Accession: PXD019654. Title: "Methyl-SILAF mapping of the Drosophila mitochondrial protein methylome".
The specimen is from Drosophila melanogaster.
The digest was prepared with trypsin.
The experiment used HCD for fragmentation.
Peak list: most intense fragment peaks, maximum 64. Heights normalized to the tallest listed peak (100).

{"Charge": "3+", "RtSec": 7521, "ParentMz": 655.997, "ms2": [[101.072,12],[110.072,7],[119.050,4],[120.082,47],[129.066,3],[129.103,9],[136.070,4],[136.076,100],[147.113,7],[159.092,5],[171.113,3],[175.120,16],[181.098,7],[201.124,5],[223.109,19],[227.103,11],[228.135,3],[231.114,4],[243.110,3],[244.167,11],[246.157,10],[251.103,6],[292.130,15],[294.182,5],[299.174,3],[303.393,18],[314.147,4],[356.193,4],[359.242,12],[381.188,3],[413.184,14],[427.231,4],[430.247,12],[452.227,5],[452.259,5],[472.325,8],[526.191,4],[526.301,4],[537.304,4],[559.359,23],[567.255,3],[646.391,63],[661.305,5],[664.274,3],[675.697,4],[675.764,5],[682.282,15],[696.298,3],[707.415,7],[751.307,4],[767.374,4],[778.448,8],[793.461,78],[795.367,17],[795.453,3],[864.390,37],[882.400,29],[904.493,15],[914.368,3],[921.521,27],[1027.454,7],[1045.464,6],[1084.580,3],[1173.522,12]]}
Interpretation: GVSHADDLSYQFSSLLAR (confident)
Bond coverage: 14 of 17 | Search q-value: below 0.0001 | From protein: Carboxylic ester hydrolase (alpha-Est7, Q9VIB5) | Taxon: Drosophila melanogaster | Neutral mass: 1964.969 Da | Order not shown by the fragments: G1-H4
Peak labels: 101.07 -> imm(Q) | 110.07 -> imm(H) | 120.08 -> imm(F) | 129.10 -> a2 | 136.08 -> imm(Y) | 175.12 -> y1 | 201.12 -> LS internal | 223.11 -> SY-CO internal | 246.16 -> y2 | 251.10 -> SY internal | 292.13 -> YQ internal | 359.24 -> y3 | 381.19 -> b4 | 452.23 -> b5 | 452.26 -> y8-H2O++ | 472.33 -> y4 | 559.36 -> y5 | 567.26 -> b6 | 646.39 -> y6 | 664.27 -> b7-H2O | 682.28 -> b7 | 767.37 -> a8 | 793.46 -> y7 | 795.37 -> b8 | 864.39 -> b9-H2O | 882.40 -> b9 | 904.49 -> y8-NH3 | 921.52 -> y8 | 1027.45 -> b10-H2O | 1045.46 -> b10 | 1084.58 -> y9 | 1173.52 -> b11